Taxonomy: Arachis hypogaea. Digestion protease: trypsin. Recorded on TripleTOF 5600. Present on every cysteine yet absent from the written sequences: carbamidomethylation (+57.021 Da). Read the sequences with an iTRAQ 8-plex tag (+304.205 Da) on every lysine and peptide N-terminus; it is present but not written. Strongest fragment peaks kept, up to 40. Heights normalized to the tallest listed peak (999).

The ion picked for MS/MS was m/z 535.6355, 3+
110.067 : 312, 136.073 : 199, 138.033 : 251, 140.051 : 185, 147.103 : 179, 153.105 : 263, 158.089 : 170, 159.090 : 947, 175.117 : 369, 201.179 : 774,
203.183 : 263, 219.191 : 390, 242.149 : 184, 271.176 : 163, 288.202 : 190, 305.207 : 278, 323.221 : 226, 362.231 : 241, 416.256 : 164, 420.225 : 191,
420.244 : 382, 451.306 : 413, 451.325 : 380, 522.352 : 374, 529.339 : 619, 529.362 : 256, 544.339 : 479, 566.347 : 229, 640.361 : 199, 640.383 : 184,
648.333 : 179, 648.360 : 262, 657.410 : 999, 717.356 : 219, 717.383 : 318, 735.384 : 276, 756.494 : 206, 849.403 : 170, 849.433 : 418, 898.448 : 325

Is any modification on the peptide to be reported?
None to report.

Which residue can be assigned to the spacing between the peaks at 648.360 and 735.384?
The step is 87.024; serine (S) has residue mass 87.032 and matches it.

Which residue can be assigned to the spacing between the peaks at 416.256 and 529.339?
Observed 113.083, residue mass 113.084, matched to leucine or isoleucine (L/I).

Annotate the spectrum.
y1+ +R 175.117, y2+ +I 288.202, y3+ +Q 416.256, y4+ +L 529.339, y5+ +Q 657.410, b1+ +D 420.244, b3+ +DL 648.360, b4+ +S 735.384, b5+ +N 849.433, y2-NH3+ 271.176, y5-NH3+ 640.383, b4-H2O+ 717.383

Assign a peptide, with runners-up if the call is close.
DDLSNVQLQIR
Match probability: 99%

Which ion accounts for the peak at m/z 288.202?
m/z 288.202 is y2+: the last 2 residues (IR), charge 1+.